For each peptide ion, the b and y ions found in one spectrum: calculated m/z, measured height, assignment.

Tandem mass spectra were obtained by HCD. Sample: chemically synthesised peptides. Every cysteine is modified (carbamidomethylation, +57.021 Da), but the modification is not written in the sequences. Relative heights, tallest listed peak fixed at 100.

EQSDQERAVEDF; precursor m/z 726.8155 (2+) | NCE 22
166.09,53.03 = y1
258.11,40.50 = b2
281.11,100.00 = y2
345.14,3.36 = b3
410.16,62.55 = y3
460.17,4.80 = b4
472.71,4.17 = b8^2
509.22,10.88 = y4
522.24,14.17 = b9^2
580.26,8.80 = y5
586.76,32.79 = b10^2
588.23,3.12 = b5
598.26,5.14 = y10^2
644.28,58.45 = b11^2
662.29,4.53 = y11^2
736.36,23.39 = y6
865.41,18.85 = y7
873.37,8.31 = b7
944.41,12.93 = b8
993.46,16.21 = y8
1043.48,80.42 = b9
1108.49,17.86 = y9
1172.52,40.41 = b10
1195.52,82.71 = y10
1287.54,8.63 = b11

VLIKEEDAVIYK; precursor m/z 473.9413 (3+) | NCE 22
147.11,1.50 = y1
212.13,0.37 = y3^2
213.16,16.50 = b2
261.67,1.28 = y4^2
297.19,0.44 = y5^2
310.18,3.70 = y2
326.24,0.39 = b3
354.70,0.14 = y6^2
356.72,0.30 = b6^2
414.23,1.43 = b7^2
423.26,7.05 = y3
449.75,1.49 = b8^2
454.34,0.09 = b4
499.28,0.41 = b9^2
522.33,4.17 = y4
547.79,12.30 = y9^2
555.82,0.10 = b10^2
583.38,0.12 = b5
593.37,2.61 = y5
604.33,100.00 = y10^2
660.87,39.72 = y11^2
708.39,1.39 = y6
712.42,0.43 = b6
827.45,1.87 = b7
837.44,1.08 = y7
898.49,4.45 = b8
966.48,5.85 = y8
997.56,0.70 = b9
1094.57,0.75 = y9
1110.64,0.15 = b10

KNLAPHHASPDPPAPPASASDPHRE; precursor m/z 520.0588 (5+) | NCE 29
148.06,32.37 = y1
243.15,1.85 = b2
269.64,65.48 = y4^2
304.16,3.22 = y2
356.17,3.46 = y10^3
388.52,46.12 = y11^3
390.20,7.90 = b11^3
406.19,2.25 = y7^2
422.55,8.88 = b12^3
435.24,3.18 = b8^2
441.22,6.15 = y3
444.55,2.20 = y13^3
449.70,2.29 = y8^2
454.90,3.29 = b13^3
476.90,9.84 = y14^3
478.76,12.92 = b9^2
485.22,3.87 = y9^2
510.93,2.19 = b15^3
533.75,43.41 = y10^2
538.27,47.83 = y4
582.28,100.00 = y11^2
584.80,95.46 = b11^2
617.79,5.90 = y12^2
633.32,51.12 = b12^2
666.32,15.49 = y13^2
681.85,4.64 = b13^2
714.85,6.90 = y14^2
717.37,41.02 = b14^2
740.33,5.36 = y6
898.40,4.79 = y8
969.44,2.52 = y9
1066.49,3.83 = y10
1168.59,6.32 = b11

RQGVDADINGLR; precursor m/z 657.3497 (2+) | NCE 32
175.12,93.65 = y1
285.17,6.12 = b2
288.20,5.15 = y2
345.22,7.09 = y3
459.27,6.96 = y4
513.75,8.86 = b10^2
556.28,72.95 = b5
570.29,6.17 = b11^2
572.35,96.63 = y5
627.32,5.55 = b6
687.38,6.59 = y6
742.35,100.00 = b7
758.42,69.14 = y7
855.43,14.27 = b8
873.44,11.47 = y8
969.47,13.13 = b9
972.51,11.30 = y9
1026.50,21.53 = b10
1029.53,21.14 = y10
1139.58,12.81 = b11
1157.59,21.88 = y11

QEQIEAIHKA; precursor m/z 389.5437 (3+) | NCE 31
178.11,4.53 = y3^2
218.15,45.73 = y2
234.65,8.20 = y4^2
258.11,22.91 = b2
270.17,9.88 = y5^2
334.69,6.25 = y6^2
355.21,100.00 = y3
386.17,29.17 = b3
391.23,6.69 = y7^2
468.29,30.05 = y4
499.25,7.04 = b4
539.33,50.78 = y5
628.29,2.01 = b5
668.37,32.98 = y6
781.46,4.48 = y7

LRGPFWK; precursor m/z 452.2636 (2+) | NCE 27
147.11,53.27 = y1
270.19,7.80 = b2
286.17,1.67 = b5^2
327.21,2.57 = b3
333.19,24.87 = y2
379.21,8.14 = b6^2
395.72,2.81 = y6^2
424.27,1.89 = b4
480.26,1.38 = y3
571.34,100.00 = b5
577.31,1.45 = y4
634.33,13.88 = y5
757.41,90.38 = b6
790.44,1.97 = y6

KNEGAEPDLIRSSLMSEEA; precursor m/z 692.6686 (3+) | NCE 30
219.10,19.04 = y2
372.19,12.13 = b3
500.25,5.80 = b5
629.29,19.26 = b6
699.35,14.58 = b13^2
755.90,60.06 = b14^2
821.42,78.32 = b15^2
841.37,11.41 = b8
864.93,42.82 = b16^2
929.45,100.00 = b17^2
993.98,12.32 = b18^2

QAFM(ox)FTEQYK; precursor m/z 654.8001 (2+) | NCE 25
147.11,24.17 = y1
200.10,29.79 = b2
310.18,32.69 = y2
347.17,16.81 = b3
438.23,19.03 = y3
481.72,23.24 = y7^2
494.21,4.74 = b4
555.25,56.45 = y8^2
567.28,27.73 = y4
590.77,3.17 = y9^2
641.28,2.23 = b5
668.33,66.36 = y5
742.32,1.29 = b6
815.39,100.00 = y6
871.37,2.78 = b7
962.43,39.50 = y7
999.42,2.00 = b8
1109.50,47.85 = y8
1162.49,2.69 = b9
1180.53,9.09 = y9

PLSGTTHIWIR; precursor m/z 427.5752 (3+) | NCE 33
175.12,71.97 = y1
211.14,37.35 = b2
288.20,20.06 = y2
298.18,5.53 = b3
347.68,8.18 = b7^2
362.72,29.13 = y5^2
404.22,5.28 = b8^2
413.24,14.43 = y6^2
463.76,9.77 = y7^2
474.28,71.97 = y3
492.27,26.34 = y8^2
535.79,100.00 = y9^2
557.29,6.17 = b6
587.37,59.18 = y4
592.33,28.86 = y10^2
694.35,6.02 = b7
724.43,27.39 = y5
825.47,11.44 = y6
926.52,3.79 = y7
983.54,6.65 = y8
1070.57,6.38 = y9

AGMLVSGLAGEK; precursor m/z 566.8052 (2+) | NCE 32
129.07,2.73 = b2
147.11,4.61 = y1
260.11,57.76 = b3
276.16,3.35 = y2
331.18,2.07 = y7^2
333.18,18.77 = y3
373.19,22.27 = b4
380.71,0.65 = y8^2
404.21,17.36 = y4
437.26,0.44 = y9^2
472.26,3.16 = b5
502.78,0.35 = y10^2
517.30,4.32 = y5
531.29,0.62 = y11^2
559.29,0.86 = b6
574.32,25.17 = y6
616.31,0.37 = b7
661.35,100.00 = y7
729.40,0.30 = b8
760.42,83.84 = y8
873.50,31.08 = y9
1004.54,1.95 = y10
1061.57,2.11 = y11